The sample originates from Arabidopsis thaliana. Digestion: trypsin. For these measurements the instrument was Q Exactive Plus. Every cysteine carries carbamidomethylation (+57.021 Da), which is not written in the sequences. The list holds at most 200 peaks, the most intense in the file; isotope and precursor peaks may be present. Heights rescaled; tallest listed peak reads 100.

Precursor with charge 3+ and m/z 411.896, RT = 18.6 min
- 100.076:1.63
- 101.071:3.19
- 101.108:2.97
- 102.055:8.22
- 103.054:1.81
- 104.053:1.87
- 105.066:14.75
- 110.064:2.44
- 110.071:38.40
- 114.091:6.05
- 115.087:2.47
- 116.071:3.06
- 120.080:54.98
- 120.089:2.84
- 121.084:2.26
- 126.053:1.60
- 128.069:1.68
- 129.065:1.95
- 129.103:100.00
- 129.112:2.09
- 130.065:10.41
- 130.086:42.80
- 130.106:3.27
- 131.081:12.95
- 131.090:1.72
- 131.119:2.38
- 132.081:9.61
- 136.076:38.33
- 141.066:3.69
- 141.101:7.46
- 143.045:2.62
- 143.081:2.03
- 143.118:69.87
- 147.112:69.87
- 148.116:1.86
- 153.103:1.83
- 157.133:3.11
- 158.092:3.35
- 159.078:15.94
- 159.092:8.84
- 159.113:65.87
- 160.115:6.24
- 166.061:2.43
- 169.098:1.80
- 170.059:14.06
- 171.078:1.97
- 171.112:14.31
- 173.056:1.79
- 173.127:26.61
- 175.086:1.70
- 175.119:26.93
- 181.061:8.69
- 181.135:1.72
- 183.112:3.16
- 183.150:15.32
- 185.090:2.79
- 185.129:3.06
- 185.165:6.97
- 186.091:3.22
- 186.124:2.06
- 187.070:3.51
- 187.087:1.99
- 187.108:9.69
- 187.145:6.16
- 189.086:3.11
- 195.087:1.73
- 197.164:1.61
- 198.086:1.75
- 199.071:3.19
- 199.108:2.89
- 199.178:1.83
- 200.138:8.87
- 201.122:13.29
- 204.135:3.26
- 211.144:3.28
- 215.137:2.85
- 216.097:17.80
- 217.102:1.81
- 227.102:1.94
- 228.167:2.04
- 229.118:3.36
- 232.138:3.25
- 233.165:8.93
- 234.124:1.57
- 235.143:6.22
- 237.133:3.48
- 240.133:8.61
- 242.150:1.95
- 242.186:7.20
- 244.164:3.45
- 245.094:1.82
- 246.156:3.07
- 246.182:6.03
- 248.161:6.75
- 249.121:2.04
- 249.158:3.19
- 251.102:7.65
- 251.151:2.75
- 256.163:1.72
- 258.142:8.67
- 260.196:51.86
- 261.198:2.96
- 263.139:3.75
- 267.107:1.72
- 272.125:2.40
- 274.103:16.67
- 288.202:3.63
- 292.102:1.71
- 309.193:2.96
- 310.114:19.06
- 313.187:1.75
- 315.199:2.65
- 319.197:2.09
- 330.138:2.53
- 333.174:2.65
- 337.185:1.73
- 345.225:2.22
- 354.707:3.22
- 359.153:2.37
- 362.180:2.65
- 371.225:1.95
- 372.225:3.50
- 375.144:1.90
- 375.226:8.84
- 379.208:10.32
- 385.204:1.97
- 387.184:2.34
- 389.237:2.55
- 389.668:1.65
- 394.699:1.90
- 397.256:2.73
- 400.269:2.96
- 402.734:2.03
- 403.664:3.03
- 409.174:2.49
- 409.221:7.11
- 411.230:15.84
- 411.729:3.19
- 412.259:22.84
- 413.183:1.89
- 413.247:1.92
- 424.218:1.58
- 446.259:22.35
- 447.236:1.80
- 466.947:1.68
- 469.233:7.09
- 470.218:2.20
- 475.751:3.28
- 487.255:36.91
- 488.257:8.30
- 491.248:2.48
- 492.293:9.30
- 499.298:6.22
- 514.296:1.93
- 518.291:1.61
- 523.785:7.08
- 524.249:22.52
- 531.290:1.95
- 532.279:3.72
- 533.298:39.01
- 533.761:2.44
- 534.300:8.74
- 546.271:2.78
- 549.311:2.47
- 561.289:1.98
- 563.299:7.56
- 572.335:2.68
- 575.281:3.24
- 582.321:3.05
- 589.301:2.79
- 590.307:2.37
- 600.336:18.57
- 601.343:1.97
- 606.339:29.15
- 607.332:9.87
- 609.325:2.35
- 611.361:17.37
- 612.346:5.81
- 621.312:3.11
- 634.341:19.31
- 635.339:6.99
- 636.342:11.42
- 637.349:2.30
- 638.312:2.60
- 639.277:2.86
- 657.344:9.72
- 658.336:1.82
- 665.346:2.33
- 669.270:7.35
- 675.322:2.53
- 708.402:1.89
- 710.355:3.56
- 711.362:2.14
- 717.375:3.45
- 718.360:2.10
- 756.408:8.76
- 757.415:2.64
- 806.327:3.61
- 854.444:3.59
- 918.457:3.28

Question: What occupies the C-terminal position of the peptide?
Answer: Lysine, symbol K.

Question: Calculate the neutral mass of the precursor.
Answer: 1232.666 Da, obtained as 3 × (m/z − 1.00728).

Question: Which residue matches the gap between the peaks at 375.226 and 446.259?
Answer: Observed 71.033, residue mass 71.037, matched to alanine (A).

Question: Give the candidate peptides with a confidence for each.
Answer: KSVGDLTSADLK
Match probability: 99%
Next best: nothing close

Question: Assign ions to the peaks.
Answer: y1-18 (129.103) | y1 (147.112) | y2 (260.196) | y1-17 (130.086) | y5 (533.298) | b5 (487.255) | y4 (446.259) | y6 (634.341) | b6 (600.336) | int(SAD) (274.103) | y3 (375.226) | y5+i (534.300) | y5-18^2 (258.142) | b5+i (488.257) | y2-18 (242.186) | b5-18 (469.233) | y6+i (635.339) | b4 (372.225) | b6-18 (582.321) | a1 (101.108) | y2+i (261.198) | b2-17 (199.108) | b3 (315.199) | int(VGD) (272.125) | b5-17 (470.218) | b6+i (601.343) | y1+i (148.116) | y1-17+i (131.090)

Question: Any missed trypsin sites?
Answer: 1 skipped, after K1.